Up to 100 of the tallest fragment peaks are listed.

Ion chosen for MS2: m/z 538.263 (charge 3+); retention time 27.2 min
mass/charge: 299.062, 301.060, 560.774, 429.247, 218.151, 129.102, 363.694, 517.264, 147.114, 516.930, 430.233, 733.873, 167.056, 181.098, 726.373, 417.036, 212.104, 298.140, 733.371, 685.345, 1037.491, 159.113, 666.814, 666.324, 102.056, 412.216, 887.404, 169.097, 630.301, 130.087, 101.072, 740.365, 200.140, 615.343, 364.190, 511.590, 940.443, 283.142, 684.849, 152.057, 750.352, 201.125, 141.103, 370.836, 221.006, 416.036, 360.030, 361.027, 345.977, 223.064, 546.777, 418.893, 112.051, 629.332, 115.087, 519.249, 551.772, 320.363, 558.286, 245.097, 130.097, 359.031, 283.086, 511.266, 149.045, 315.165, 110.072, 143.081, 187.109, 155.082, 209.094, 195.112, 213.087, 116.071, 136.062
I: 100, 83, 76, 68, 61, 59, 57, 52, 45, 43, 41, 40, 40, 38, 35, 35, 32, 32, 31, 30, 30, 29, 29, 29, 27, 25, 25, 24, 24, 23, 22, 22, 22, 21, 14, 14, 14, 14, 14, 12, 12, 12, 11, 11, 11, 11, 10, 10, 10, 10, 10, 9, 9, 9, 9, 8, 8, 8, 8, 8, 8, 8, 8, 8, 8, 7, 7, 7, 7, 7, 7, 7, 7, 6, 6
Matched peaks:
* 147.114 = y1 +K
* 218.151 = y2 +A
* 429.247 = y4 +PN
* 558.286 = y5 +E
* 629.332 = y6 +A
* 315.165 = y6(2+)
* 726.373 = y7 +P
* 363.694 = y7(2+)
* 684.849 = y14(2+)
* 733.371 = y15(2+) +P
* 245.097 = b2 +M(ox)P
* 887.404 = b9
* 129.102 = y1-18
* 130.087 = y1-17
* 200.140 = y2-18
* 201.125 = y2-17
* 412.216 = y4-17
* 181.098 = b2-64
* 1037.491 = b11-18
* 519.249 = b11-18(2+)
* 516.930 = precursor-64(3+)
* 283.142 = int(PNA)
* 298.140 = int(PAE)
* 102.056 = Imm-E
* 517.264 = precursor-64(3+) M+1
* 733.873 = y15(2+) M+1
Proposed sequence: M(ox)PGSRPSSAPAEPNAK (0.99)
Monoisotopic mass: 1611.7675 Da
Matched intensity: 46%
Protein: LD22662p (SNF4Agamma, Q9VDD2)
Protein positions: 565-580
Protein's organism: Drosophila melanogaster

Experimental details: Material from Drosophila melanogaster was analysed. Proteolysis: trypsin. Fragmentation by HCD; spectra measured on Q Exactive.